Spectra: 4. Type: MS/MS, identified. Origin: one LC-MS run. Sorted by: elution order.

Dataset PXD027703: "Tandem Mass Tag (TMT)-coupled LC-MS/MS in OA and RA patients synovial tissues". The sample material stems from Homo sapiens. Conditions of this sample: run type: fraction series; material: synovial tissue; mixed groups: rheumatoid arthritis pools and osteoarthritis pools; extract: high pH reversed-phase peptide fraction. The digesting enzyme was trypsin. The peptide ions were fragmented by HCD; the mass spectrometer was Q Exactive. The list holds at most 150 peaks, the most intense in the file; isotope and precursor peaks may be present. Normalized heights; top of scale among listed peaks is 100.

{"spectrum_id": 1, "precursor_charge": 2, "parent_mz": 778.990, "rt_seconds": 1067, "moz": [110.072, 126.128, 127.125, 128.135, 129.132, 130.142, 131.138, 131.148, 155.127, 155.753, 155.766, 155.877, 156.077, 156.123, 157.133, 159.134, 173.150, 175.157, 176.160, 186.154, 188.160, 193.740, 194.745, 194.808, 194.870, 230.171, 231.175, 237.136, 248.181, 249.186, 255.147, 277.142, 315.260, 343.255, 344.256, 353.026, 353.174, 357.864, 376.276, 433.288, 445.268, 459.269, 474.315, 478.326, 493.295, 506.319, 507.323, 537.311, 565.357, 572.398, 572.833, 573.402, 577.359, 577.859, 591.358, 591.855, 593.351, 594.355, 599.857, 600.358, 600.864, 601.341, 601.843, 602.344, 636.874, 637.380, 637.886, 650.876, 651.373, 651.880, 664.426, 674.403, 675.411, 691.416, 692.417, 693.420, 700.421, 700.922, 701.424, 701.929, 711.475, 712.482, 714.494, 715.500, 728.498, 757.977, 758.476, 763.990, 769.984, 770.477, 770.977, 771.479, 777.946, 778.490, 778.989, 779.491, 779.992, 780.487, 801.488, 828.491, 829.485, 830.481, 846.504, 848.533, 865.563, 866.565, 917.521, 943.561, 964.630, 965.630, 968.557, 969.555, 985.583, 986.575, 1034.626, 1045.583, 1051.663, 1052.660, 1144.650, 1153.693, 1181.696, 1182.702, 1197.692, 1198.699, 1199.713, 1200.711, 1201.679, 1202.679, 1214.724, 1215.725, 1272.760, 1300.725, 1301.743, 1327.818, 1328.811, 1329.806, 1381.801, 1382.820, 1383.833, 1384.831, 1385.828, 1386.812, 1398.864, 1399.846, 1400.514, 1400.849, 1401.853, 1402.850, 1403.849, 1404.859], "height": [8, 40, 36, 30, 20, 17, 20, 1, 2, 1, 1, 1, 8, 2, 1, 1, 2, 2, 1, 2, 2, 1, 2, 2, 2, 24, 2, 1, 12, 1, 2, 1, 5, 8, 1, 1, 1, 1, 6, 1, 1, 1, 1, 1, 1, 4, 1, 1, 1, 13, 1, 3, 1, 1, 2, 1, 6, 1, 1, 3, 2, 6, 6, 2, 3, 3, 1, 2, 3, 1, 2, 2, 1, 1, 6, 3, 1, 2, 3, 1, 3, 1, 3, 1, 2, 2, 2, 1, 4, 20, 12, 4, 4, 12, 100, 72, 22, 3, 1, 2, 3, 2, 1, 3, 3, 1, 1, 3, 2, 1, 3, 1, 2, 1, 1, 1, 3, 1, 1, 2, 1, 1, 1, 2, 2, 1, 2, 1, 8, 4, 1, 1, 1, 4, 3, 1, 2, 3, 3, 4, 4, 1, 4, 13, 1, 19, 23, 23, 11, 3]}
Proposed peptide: (+229.16)-LYSVHRPVK(+229.16)
Match probability: 99%
Share of listed intensity explained: 68%
Peak labels:
* 110.07 = imm. H
* 126.13 = tag reporter
* 127.13 = tag reporter
* 128.14 = tag reporter
* 129.13 = tag reporter
* 130.14 = tag reporter
* 131.14 = tag reporter
* 131.15 = tag reporter
* 230.17 = tag ion
* 231.18 = tag ion 13C
* 315.26 = a1
* 343.26 = b1
* 344.26 = b1 13C
* 376.28 = y1
* 433.29 = y5(2+)
* 478.33 = a2
* 493.30 = b6(2+)
* 506.32 = b2
* 507.32 = b2 13C
* 565.36 = a3
* 572.40 = y3
* 573.40 = y3 13C
* 591.36 = b8(2+)
* 591.86 = b8(2+) 13C
* 593.35 = b3
* 594.36 = b3 13C
* 664.43 = a4
* 674.40 = b4-18
* 675.41 = b4-18 13C
* 692.42 = b4
* 693.42 = b4 13C
* 711.48 = y4-17
* 712.48 = y4-17 13C
* 728.50 = y4
* 769.98 = precursor-18(2+)
* 770.48 = precursor-17(2+)
* 770.98 = precursor-17(2+) 13C
* 771.48 = precursor-17(2+) 13C2
* 778.99 = precursor(2+)
* 779.49 = precursor(2+) 13C
* 779.99 = precursor(2+) 13C2
* 780.49 = precursor(2+) 13C3
* 801.49 = a5
* 829.49 = b5
* 830.48 = b5 13C
* 848.53 = y5-17
* 865.56 = y5
* 866.57 = y5 13C
* 964.63 = y6
* 965.63 = y6 13C
* 968.56 = b6-17
* 969.56 = b6-17 13C
* 985.58 = b6
* 1034.63 = y7-17
* 1051.66 = y7
* 1052.66 = y7 13C
* 1181.70 = b8
* 1182.70 = b8 13C
* 1197.69 = y8-17
* 1214.72 = y8
* 1215.73 = y8 13C

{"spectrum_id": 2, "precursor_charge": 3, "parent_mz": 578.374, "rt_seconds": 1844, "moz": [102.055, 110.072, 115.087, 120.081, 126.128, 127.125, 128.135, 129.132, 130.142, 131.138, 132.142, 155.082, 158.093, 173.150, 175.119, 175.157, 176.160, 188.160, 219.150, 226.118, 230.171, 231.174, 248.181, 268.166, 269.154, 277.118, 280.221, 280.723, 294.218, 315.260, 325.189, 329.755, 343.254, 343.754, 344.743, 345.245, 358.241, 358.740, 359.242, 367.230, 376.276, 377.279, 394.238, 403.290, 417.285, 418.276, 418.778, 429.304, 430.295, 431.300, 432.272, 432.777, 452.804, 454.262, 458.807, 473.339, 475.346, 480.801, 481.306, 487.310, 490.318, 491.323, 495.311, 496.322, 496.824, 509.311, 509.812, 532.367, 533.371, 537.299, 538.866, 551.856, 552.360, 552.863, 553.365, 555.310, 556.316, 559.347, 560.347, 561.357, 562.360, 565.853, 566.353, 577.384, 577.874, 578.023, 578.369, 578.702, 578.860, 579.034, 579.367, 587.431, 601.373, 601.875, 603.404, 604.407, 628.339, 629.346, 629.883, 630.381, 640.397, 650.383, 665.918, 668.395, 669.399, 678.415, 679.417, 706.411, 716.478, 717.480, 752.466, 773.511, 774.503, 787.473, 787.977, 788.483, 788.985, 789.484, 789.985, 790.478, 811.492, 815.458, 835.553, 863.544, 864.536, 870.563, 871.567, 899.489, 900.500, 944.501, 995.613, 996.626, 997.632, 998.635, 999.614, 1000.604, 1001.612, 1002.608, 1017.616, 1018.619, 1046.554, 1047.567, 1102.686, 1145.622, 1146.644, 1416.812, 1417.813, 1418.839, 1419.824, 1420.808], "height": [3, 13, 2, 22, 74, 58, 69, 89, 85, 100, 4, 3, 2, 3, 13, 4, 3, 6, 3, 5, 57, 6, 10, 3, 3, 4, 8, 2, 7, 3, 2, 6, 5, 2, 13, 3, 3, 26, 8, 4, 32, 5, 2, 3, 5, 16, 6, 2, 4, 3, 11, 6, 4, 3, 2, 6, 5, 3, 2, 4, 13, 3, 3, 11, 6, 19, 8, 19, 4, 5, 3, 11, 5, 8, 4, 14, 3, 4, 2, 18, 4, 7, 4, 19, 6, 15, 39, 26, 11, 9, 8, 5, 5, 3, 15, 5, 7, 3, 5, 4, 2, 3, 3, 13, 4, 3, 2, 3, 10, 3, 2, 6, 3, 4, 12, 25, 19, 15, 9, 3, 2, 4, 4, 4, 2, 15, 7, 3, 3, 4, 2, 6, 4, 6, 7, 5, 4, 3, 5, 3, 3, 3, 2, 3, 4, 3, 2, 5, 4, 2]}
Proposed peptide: (+229.16)-K(+229.16)EFPGLAGVK(+229.16)
Match probability: 90%
Share of listed intensity explained: 62%
Peak labels:
* 102.06 = imm. E
* 120.08 = imm. F
* 126.13 = tag reporter
* 127.13 = tag reporter
* 128.14 = tag reporter
* 129.13 = tag reporter
* 130.14 = tag reporter
* 131.14 = tag reporter
* 132.14 = tag reporter 13C
* 230.17 = tag ion
* 231.17 = tag ion 13C
* 268.17 = internal-PGL
* 294.22 = b1(2+)
* 358.74 = b2(2+)
* 359.24 = b2(2+) 13C
* 376.28 = y1
* 377.28 = y1 13C
* 432.27 = b3(2+)
* 432.78 = b3(2+) 13C
* 475.35 = y2
* 480.80 = b4(2+)
* 481.31 = b4(2+) 13C
* 509.31 = b5(2+)
* 509.81 = b5(2+) 13C
* 532.37 = y3
* 533.37 = y3 13C
* 565.85 = b6(2+)
* 566.35 = b6(2+) 13C
* 578.37 = precursor(3+)
* 578.70 = precursor(3+) 13C
* 579.03 = precursor(3+) 13C2
* 579.37 = precursor(3+) 13C3
* 587.43 = b1
* 601.37 = b7(2+)
* 601.88 = b7(2+) 13C
* 603.40 = y4
* 604.41 = y4 13C
* 629.88 = b8(2+)
* 630.38 = b8(2+) 13C
* 716.48 = b2
* 717.48 = b2 13C
* 773.51 = y6
* 835.55 = a3
* 863.54 = b3
* 870.56 = y7
* 871.57 = y7 13C
* 999.61 = b5-18
* 1017.62 = b5
* 1018.62 = b5 13C
Looks chimeric with: (+229.16)-HSTIFENLANK(+229.16) (3+, m/z 578.00): b2 454.26, y2 490.32, b3 555.31, y3 561.36, b4 668.40, y5 788.48, b5 815.46, b6 944.50

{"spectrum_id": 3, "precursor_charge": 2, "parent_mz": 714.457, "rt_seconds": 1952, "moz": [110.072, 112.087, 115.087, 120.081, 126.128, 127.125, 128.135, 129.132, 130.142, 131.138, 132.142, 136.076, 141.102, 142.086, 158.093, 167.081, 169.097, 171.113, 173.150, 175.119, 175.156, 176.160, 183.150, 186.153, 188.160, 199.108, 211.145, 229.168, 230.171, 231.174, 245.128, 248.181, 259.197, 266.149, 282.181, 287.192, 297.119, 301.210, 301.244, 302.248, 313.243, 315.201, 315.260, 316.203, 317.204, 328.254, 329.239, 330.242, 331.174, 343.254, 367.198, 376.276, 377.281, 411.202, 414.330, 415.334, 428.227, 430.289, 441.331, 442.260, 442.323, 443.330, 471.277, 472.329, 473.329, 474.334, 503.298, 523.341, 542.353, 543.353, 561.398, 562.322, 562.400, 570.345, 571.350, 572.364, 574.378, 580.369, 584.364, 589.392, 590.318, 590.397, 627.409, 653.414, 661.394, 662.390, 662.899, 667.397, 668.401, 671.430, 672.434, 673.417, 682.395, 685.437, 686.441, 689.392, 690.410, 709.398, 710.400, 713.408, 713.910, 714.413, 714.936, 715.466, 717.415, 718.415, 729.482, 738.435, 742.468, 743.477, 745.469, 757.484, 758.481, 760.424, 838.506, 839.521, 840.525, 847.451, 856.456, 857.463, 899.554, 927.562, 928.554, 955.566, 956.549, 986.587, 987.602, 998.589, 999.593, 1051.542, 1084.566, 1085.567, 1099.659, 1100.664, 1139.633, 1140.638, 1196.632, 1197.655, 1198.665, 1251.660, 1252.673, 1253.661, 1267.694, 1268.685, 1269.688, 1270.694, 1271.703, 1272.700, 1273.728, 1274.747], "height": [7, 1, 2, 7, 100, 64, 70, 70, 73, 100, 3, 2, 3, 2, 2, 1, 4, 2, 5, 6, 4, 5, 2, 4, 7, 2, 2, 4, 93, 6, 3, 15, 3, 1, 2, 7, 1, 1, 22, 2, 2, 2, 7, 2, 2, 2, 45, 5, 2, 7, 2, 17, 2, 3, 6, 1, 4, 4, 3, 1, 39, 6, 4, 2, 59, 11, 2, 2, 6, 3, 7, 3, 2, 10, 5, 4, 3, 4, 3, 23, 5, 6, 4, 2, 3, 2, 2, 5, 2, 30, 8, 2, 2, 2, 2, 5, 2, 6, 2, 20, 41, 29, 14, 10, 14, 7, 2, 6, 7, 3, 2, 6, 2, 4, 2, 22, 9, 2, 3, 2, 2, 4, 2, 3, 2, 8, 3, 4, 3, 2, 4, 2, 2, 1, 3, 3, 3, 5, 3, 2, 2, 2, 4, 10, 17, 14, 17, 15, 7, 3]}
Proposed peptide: (+229.16)-VIFPAPTPK(+229.16)
Match probability: 99%
Share of listed intensity explained: 65%
Peak labels:
* 120.08 = imm. F
* 126.13 = tag reporter
* 127.13 = tag reporter
* 128.14 = tag reporter
* 129.13 = tag reporter
* 130.14 = tag reporter
* 131.14 = tag reporter
* 132.14 = tag reporter 13C
* 141.10 = internal-PA-28
* 169.10 = internal-PA
* 171.11 = internal-PT-28
* 199.11 = internal-PT
* 230.17 = tag ion
* 231.17 = tag ion 13C
* 245.13 = internal-FP
* 266.15 = internal-PAP
* 301.24 = a1
* 302.25 = a1 13C
* 329.24 = b1
* 330.24 = b1 13C
* 367.20 = internal-PAPT
* 376.28 = y1
* 377.28 = y1 13C
* 414.33 = a2
* 415.33 = a2 13C
* 442.32 = b2
* 443.33 = b2 13C
* 473.33 = y2
* 474.33 = y2 13C
* 561.40 = a3
* 562.40 = a3 13C
* 574.38 = y3
* 589.39 = b3
* 590.40 = b3 13C
* 653.41 = y4-18
* 671.43 = y4
* 672.43 = y4 13C
* 742.47 = y5
* 743.48 = y5 13C
* 757.48 = b5
* 758.48 = b5 13C
* 839.52 = y6
* 840.53 = y6 13C
* 986.59 = y7

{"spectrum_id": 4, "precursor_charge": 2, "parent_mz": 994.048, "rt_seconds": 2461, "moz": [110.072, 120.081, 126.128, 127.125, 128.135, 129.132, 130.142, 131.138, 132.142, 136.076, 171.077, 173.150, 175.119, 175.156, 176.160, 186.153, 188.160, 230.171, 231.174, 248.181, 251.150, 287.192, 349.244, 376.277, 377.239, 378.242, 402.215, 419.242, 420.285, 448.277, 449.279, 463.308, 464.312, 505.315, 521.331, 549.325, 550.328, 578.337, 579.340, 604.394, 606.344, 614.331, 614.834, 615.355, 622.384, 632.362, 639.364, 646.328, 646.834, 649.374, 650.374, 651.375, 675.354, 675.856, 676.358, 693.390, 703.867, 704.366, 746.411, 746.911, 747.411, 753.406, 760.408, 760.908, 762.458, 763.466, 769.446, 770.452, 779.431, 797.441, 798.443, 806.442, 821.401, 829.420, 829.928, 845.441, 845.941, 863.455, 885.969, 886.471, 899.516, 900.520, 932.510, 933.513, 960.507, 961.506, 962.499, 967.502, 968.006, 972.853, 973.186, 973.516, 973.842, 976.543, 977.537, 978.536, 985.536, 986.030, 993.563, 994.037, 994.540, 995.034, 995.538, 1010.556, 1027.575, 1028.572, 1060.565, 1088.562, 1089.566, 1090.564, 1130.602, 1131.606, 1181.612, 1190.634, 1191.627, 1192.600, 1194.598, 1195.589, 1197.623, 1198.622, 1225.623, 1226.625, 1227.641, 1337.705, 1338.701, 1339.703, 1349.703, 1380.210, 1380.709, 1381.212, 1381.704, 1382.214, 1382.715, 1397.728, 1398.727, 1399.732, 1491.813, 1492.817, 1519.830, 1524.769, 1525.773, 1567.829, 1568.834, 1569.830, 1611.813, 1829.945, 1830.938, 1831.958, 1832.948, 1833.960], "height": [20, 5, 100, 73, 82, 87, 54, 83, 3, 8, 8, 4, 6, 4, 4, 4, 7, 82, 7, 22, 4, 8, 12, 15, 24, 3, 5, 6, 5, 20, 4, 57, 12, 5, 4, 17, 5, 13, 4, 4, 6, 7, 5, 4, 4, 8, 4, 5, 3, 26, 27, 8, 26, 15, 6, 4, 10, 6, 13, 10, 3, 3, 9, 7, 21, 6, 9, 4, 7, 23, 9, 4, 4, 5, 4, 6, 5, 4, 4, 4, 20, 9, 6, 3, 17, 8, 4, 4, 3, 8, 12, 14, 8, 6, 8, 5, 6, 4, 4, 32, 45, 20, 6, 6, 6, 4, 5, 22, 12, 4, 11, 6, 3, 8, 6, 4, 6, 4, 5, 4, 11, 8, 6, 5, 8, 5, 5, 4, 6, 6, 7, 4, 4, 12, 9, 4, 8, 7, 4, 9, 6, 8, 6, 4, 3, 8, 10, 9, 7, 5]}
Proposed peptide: (+229.16)-FATTFYQHLADSK(+229.16)
Match probability: 90%
Share of listed intensity explained: 71%
Peak labels:
* 110.07 = imm. H
* 120.08 = imm. F
* 126.13 = tag reporter
* 127.13 = tag reporter
* 128.14 = tag reporter
* 129.13 = tag reporter
* 130.14 = tag reporter
* 131.14 = tag reporter
* 132.14 = tag reporter 13C
* 136.08 = imm. Y
* 230.17 = tag ion
* 231.17 = tag ion 13C
* 251.15 = internal-HL
* 349.24 = a1
* 376.28 = y1
* 377.24 = b1
* 378.24 = b1 13C
* 420.29 = a2
* 448.28 = b2
* 449.28 = b2 13C
* 463.31 = y2
* 464.31 = y2 13C
* 521.33 = a3
* 549.33 = b3
* 550.33 = b3 13C
* 578.34 = y3
* 579.34 = y3 13C
* 632.36 = b4-18
* 649.37 = y4
* 650.37 = b4
* 651.38 = b4 13C
* 762.46 = y5
* 763.47 = y5 13C
* 769.45 = a5
* 770.45 = a5 13C
* 779.43 = b5-18
* 797.44 = b5
* 798.44 = b5 13C
* 899.52 = y6
* 900.52 = y6 13C
* 932.51 = a6
* 933.51 = a6 13C
* 960.51 = b6
* 961.51 = b6 13C
* 985.54 = precursor-17(2+)
* 986.03 = precursor-17(2+) 13C
* 994.04 = precursor(2+)
* 994.54 = precursor(2+) 13C
* 995.03 = precursor(2+) 13C2
* 995.54 = precursor(2+) 13C3
* 1010.56 = y7-17
* 1027.58 = y7
* 1028.57 = y7 13C
* 1060.57 = a7
* 1088.56 = b7
* 1089.57 = b7 13C
* 1090.56 = b7 13C2
* 1190.63 = y8
* 1191.63 = y8 13C
* 1197.62 = a8
* 1198.62 = a8 13C
* 1225.62 = b8
* 1226.63 = b8 13C
* 1337.71 = y9
* 1338.70 = b9
* 1339.70 = b9 13C
* 1524.77 = b11
* 1525.77 = b11 13C
* 1611.81 = b12